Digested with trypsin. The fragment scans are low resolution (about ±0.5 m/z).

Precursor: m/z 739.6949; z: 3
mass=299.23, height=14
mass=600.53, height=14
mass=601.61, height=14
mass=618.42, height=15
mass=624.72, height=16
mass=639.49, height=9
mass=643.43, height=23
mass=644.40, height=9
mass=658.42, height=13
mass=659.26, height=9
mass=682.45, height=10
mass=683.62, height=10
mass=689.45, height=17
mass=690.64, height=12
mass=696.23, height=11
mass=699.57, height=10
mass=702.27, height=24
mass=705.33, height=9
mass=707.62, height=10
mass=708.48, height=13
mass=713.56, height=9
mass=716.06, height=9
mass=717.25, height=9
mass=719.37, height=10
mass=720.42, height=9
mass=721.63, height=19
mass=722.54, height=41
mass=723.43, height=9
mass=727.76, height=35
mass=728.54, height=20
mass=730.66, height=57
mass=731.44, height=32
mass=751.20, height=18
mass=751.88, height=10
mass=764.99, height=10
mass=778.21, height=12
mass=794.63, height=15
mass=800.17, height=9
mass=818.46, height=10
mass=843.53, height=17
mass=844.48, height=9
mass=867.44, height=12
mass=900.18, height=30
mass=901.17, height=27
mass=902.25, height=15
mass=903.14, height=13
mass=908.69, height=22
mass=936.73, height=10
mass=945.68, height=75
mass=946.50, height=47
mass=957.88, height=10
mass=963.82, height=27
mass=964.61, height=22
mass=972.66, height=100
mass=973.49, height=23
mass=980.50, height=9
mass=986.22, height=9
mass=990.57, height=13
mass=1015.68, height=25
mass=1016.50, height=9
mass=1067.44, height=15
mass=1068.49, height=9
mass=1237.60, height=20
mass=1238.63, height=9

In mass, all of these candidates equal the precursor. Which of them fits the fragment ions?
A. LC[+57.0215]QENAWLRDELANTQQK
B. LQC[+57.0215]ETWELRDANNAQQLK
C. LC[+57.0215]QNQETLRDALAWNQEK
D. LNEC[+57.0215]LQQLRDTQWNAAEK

Answer: A (LC[+57.0215]QENAWLRDELANTQQK). How many b and y ions does each candidate match? 15 for A, 4 for B, 5 for C and 4 for D.

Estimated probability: 0.99
Identified fragments: 618.42: y5 | 658.42: y11++ | 689.45: y6 | 708.48: b11++ | 764.99: b12++ | 908.69: y15++ | 972.66: y16++ | 1015.68: b8 | 1016.50: b8 M+1